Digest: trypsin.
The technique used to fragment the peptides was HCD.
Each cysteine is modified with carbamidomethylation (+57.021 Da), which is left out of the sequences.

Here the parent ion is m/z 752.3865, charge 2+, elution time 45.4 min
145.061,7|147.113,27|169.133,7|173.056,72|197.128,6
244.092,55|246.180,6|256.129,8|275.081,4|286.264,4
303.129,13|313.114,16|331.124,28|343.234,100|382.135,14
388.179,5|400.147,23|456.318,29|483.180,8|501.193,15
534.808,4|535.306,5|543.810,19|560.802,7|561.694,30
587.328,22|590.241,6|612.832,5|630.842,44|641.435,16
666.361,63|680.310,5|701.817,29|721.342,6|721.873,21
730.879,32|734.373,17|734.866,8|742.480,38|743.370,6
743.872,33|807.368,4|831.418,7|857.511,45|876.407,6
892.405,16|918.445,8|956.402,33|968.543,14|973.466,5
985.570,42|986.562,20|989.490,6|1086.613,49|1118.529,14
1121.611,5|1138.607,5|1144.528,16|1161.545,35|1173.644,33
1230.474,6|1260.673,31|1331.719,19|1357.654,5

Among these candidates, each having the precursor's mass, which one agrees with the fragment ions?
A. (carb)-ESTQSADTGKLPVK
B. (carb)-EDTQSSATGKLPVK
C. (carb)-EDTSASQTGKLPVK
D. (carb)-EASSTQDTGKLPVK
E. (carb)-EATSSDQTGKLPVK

Choice D ((carb)-EASSTQDTGKLPVK).

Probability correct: 0.99
Matched peaks: 343.234 = y3, 173.056 = b1, 666.361 = y13++, 244.092 = b2, 1086.613 = y10, 857.511 = y8, 630.842 = y12++, 985.570 = y9, 742.480 = y7, 1161.545 = b11, 1173.644 = y11, 743.872 = precursor-NH3++, 1260.673 = y12, 456.318 = y4, 331.124 = b3, 147.113 = y1, 400.147 = b4-H2O, 587.328 = y11++, 543.810 = y10++, 1331.719 = y13, 641.435 = y6, 313.114 = b3-H2O, 501.193 = b5-H2O, 968.543 = y9-NH3, 303.129 = a3, 145.061 = a1, 169.133 = int PV-CO, 246.180 = y2, 197.128 = int PV, 535.306 = y10-H2O++ iso1, 1357.654 = b13, 534.808 = y10-H2O++